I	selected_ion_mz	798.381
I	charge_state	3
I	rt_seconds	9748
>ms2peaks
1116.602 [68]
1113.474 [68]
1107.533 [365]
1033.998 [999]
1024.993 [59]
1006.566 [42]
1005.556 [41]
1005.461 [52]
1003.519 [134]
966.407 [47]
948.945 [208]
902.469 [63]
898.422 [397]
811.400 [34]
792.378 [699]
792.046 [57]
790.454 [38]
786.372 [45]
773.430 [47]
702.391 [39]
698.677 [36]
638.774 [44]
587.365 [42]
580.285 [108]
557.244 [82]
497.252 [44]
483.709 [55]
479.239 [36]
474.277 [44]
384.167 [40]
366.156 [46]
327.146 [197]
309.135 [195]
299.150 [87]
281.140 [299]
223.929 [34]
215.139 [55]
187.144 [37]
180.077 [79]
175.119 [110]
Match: [+42.0106]-HFGLTPEQYAENLRDNYQR (40%)
Peak assignments: y1 = 175.119 | y4 = 580.285 | y14 2+ = 898.422 | y15 2+ = 948.945 | y17 2+ = 1033.998 | y18 2+ = 1107.533 | b1 = 180.077 | b2 = 327.146 | b3 = 384.167 | b4 = 497.252 | y17-H2O 2+ = 1024.993 | b2-H2O = 309.135 | b3-H2O = 366.156 | b4-H2O = 479.239 | a2 = 299.150 | prec-H2O 3+ = 792.378 | LT-CO internal = 187.144 | LT internal = 215.139

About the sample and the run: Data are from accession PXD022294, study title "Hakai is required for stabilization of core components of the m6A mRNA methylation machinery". Biological source: Drosophila melanogaster. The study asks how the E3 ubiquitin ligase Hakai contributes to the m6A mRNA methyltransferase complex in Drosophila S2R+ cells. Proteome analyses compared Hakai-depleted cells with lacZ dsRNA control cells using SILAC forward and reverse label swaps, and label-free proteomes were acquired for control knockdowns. Conditions of this sample: strain: S2R+; material: cells; genotype: control knockdown (lacZ dsRNA). Proteins were subjected to digestion with trypsin. Mass spectrometer: Q Exactive Plus. Fragmentation method: HCD.